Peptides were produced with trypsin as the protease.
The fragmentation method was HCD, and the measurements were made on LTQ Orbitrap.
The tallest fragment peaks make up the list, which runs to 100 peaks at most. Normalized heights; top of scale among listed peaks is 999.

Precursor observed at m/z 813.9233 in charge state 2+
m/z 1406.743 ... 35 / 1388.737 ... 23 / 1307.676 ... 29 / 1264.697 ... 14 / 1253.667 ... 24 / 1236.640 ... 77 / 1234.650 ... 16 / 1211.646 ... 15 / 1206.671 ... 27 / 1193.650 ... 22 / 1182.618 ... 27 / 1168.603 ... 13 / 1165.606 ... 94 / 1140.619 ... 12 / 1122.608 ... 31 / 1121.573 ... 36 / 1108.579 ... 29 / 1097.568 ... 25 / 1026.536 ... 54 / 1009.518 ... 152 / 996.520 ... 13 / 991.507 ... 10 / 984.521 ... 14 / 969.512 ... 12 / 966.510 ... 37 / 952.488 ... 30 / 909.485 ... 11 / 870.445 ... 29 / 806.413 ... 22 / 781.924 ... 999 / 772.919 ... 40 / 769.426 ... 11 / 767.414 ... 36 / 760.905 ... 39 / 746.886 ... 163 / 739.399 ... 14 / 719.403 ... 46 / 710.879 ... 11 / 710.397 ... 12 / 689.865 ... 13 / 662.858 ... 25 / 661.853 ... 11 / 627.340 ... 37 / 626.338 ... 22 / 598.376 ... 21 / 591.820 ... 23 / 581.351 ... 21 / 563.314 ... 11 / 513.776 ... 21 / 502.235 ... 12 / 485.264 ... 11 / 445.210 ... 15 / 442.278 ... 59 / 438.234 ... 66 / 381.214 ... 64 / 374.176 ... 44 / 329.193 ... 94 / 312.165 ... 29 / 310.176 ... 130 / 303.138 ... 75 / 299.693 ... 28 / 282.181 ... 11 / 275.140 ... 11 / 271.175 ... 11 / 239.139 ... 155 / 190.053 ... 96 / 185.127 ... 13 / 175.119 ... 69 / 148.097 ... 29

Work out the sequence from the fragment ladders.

The precursor ion at m/z 813.9233 carries charge 2+, so its neutral mass is 1625.832 Da.

Series: y; read from: C-terminus; start: water plus a proton (19.018):
y1 175.119: +156.101 = R
y3 329.193: +154.074 = possibly G + P (order not shown)
y4 442.278: +113.085 = L/I
y5 598.376: +156.098 = R
y? 969.512: +371.136 = a stretch of undetermined residues
y? 1026.536: +57.024 = G
y? 1182.618: +156.082 = possibly R, or G + V (order not shown)
y? 1253.667: +71.049 = A
End of the y ladder to MH+: 373.17 = a stretch of undetermined residues

From a start of one proton (1.007), the b ions read from the N-terminal end:
b1 190.053: +189.046 = M(+15.99) with the terminal +42.01
b2 303.138: +113.085 = L/I
b3 374.176: +71.038 = A
b4 445.210: +71.034 = A
b5 502.235: +57.025 = G

b 502.235 plus y 1026.536 differs from the neutral mass plus two protons by 99.08 = V

Combined: [Acetyl]-M[Oxidation]LAAGVG{371.136}RL{154.074}R. These steps give only the mass of each gap. I and L are not distinguished.

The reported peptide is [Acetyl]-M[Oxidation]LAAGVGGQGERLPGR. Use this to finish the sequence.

- GQGE: calculated 371.144, observed 371.136
- PG: calculated 154.074, observed 154.074
Calculated mass 1625.831 Da; observed 1625.832 Da.

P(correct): 0.99
Labelled peaks: 175.119 (y1), 329.193 (y3), 442.278 (y4), 598.376 (y5), 969.512 (y9), 485.264 (y9++), 1026.536 (y10), 513.776 (y10++), 563.314 (y11++), 1182.618 (y12), 591.820 (y12++), 1253.667 (y13), 627.340 (y13++), 662.858 (y14++), 719.403 (y15++), 190.053 (b1), 303.138 (b2), 374.176 (b3), 445.210 (b4), 502.235 (b5), 312.165 (y3-NH3), 581.351 (y5-NH3), 710.397 (y6-NH3), 767.414 (y7-NH3), 952.488 (y9-NH3), 1009.518 (y10-NH3), 1108.579 (y11-NH3), 1165.606 (y12-NH3), 1236.640 (y13-NH3), 1307.676 (y14-NH3), 710.879 (y15-NH3++), 239.139 (b2-CH4SO), 310.176 (b3-CH4SO), 381.214 (b4-CH4SO), 438.234 (b5-CH4SO), 1121.573 (b12-CH4SO), 1234.650 (b13-CH4SO), 1388.737 (b15-CH4SO), 275.140 (a2), 781.924 (p-CH4SO++)